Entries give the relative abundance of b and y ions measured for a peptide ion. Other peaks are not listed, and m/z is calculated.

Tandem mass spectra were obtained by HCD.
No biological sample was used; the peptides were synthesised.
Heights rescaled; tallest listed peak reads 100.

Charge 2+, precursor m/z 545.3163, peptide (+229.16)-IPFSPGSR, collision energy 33
175.119 13 y1
343.254 100 b1
374.193 4 y7^2+
416.225 6 y4
440.307 1 b2
503.257 3 y5
587.375 5 b3
650.326 2 y6
674.407 14 b4
747.378 95 y7
828.482 2 b6
915.514 3 b7

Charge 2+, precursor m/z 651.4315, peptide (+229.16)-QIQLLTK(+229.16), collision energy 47
358.229 100 b1
376.276 25 y1
471.313 27 b2
477.323 20 y2
590.407 12 y3
599.371 39 b3
703.492 7 y4
712.456 12 b4
825.540 4 b5
831.550 3 y5
926.587 1 b6
944.634 2 y6

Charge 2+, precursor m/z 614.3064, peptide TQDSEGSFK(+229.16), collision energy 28
230.114 67 b2
345.140 27 b3
376.276 32 y1
432.173 11 b4
499.753 4 y7^2+
523.344 43 y2
561.215 13 b5
563.783 9 y8^2+
610.376 31 y3
618.237 5 b6
667.398 100 y4
705.269 4 b7
796.440 26 y5
883.472 32 y6
998.499 81 y7

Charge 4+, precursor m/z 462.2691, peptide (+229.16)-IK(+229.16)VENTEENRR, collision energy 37
166.114 6 y2^2+
175.119 98 y1
223.135 100 y3^2+
287.656 53 y4^2+
331.220 6 y2
343.254 11 b1
350.760 51 b2^2+
352.178 7 y5^2+
400.294 50 b3^2+
402.702 7 y6^2+
445.263 8 y3
459.723 26 y7^2+
464.815 83 b4^2+
501.941 20 y10^3+
521.837 66 b5^2+
524.244 7 y8^2+
572.361 28 b6^2+
573.779 7 y9^2+
574.306 14 y4
636.882 40 b7^2+
701.403 18 b8^2+
703.348 7 y5
758.425 12 b9^2+
918.439 6 y7

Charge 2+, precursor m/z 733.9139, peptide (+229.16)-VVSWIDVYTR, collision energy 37
175.119 25 y1
276.167 5 y2
329.239 46 b1
428.307 25 b2
439.230 7 y3
515.339 23 b3
538.298 100 y4
653.325 8 y5
701.418 27 b4
766.409 7 y6
814.502 12 b5
929.529 86 b6
952.489 11 y7
1028.598 19 b7
1039.521 30 y8
1138.589 43 y9
1191.661 5 b8
1292.709 6 b9

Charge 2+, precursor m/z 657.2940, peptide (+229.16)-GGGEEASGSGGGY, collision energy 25
182.081 42 y1
239.103 62 y2
296.124 38 y3
353.146 31 y4
440.178 23 y5
497.199 27 y6
530.277 17 b4
584.231 24 y7
659.320 44 b5
730.357 100 b6
817.389 82 b7
874.410 32 b8
961.442 60 b9
1018.464 45 b10
1075.485 23 b11
1132.507 30 b12

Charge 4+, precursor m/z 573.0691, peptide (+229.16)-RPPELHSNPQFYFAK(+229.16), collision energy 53
193.639 3 b1^2+
290.692 2 b3^2+
320.526 13 b6^3+
349.536 8 b7^3+
355.213 100 b4^2+
376.276 73 y1
386.271 42 b1
387.551 9 b8^3+
411.755 61 b5^2+
447.313 74 y2
480.285 68 b6^2+
523.801 22 b7^2+
580.822 44 b8^2+
594.381 35 y3
629.349 4 b9^2+
709.419 37 b4
757.445 8 y4
822.503 16 b5
904.513 2 y5
959.562 2 b6
1160.637 2 b8

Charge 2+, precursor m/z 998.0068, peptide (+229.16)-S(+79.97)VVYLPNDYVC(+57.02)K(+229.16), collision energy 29
376.276 19 y1
397.169 23 b1
496.237 3 b2
536.306 28 y2
562.784 3 y7^2+
595.305 29 b3
619.326 1 y8^2+
635.375 10 y3
758.369 33 b4
798.438 31 y4
871.453 35 b5
913.465 5 y5
1027.508 5 y6
1082.548 1 b7
1124.561 100 y7
1197.575 5 b8
1237.645 21 y8
1400.708 22 y9
1459.707 2 b10
1499.777 10 y10
1598.845 5 y11